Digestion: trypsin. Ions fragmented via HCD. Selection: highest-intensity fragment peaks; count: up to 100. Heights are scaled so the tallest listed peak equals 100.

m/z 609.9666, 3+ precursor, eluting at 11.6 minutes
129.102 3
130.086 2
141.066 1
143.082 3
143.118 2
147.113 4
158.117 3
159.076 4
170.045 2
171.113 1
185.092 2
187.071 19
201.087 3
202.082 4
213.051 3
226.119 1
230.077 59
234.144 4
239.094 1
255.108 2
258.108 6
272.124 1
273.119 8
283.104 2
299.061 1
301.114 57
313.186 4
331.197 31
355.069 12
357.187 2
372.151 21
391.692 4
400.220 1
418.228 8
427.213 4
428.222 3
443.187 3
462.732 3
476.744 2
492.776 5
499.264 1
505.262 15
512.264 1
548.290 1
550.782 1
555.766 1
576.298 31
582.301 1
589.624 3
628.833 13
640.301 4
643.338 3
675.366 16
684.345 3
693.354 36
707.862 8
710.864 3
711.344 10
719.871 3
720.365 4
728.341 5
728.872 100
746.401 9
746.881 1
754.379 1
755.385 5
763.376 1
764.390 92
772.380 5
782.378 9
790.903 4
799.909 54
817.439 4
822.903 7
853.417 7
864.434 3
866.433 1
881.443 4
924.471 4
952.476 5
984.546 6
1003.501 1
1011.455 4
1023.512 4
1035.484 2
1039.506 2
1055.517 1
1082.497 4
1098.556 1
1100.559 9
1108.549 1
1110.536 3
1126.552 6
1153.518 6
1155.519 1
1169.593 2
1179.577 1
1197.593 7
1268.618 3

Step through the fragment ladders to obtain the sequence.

Precursor m/z = 609.9666, charge = 3+, neutral mass = 1826.878 Da.

y ladder as read from the C-terminus, with water plus a proton (19.018) as the base:
y1 147.113: +128.095 = K
y2 234.144: +87.031 = S
y3 331.197: +97.053 = P
y4 418.228: +87.031 = S
y5 505.262: +87.034 = S
y6 576.298: +71.036 = A
y7 675.366: +99.068 = V
y8 746.401: +71.035 = A
y9 817.439: +71.038 = A
y? 1003.501: +186.062 = a gap consistent with W, or A + D, or E + G
y? 1100.559: +97.058 = P
MH+ exceeds the last y ion by 727.33, corresponding to an unread stretch

b series from the N-terminal end, starting value H+ (1.007):
b2 230.077: +229.070 = a gap consistent with D + N
b3 301.114: +71.037 = A
b4 372.151: +71.037 = A
b5 443.187: +71.036 = A
b? 1011.455: +568.268 = an unread stretch
b? 1153.518: +142.063 = possibly A + A

Joining the ladders at b 443.187 and y 1100.559: 285.15 = a gap consistent with E + R, or V + W

These singly charged ions give only part of the sequence: <gap 229.070>AAA<gap 285.15>P<gap 186.062>AAVASSPSK.

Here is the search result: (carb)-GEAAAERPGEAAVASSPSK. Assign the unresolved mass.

(carb)-GE accounts for the 229.070 gap (calc. 229.070).
ER accounts for the 285.15 gap (calc. 285.144).
GE accounts for the 186.062 gap (calc. 186.064).
The peptide's calculated mass is 1826.876 Da.

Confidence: 0.99
Annotated peaks: 129.102: y(1)-H2O | 130.086: y(1)-NH3 | 141.066: int. AS-H2O | 143.082: int. AA | 143.118: int. AV-CO | 147.113: y(1) | 159.076: int. AS | 171.113: int. AV | 185.092: int. SP | 187.071: int. GE | 201.087: int. EA | 202.082: a(2) | 230.077: b(2) | 234.144: y(2) | 258.108: int. GEA | 272.124: int. EAA | 273.119: a(3) | 283.104: b(3)-H2O | 301.114: b(3) | 313.186: y(3)-H2O | 331.197: y(3) | 357.187: int. AER | 372.151: b(4) | 400.220: y(4)-H2O | 418.228: y(4) | 428.222: int. AAER | 443.187: b(5) | 505.262: y(5) | 550.782: y(12)^2 | 576.298: y(6) | 628.833: y(13)^2 | 675.366: y(7) | 684.345: y(14)-H2O^2 | 693.354: y(14)^2 | 719.871: y(15)-H2O^2 | 720.365: y(15)-NH3^2 | 728.872: y(15)^2 | 746.401: y(8) | 755.385: y(16)-H2O^2 | 764.390: y(16)^2 | 790.903: y(17)-H2O^2 | 799.909: y(17)^2 | 817.439: y(9) | 864.434: y(18)^2 | 1003.501: y(11) | 1011.455: b(10) | 1100.559: y(12) | 1153.518: b(12)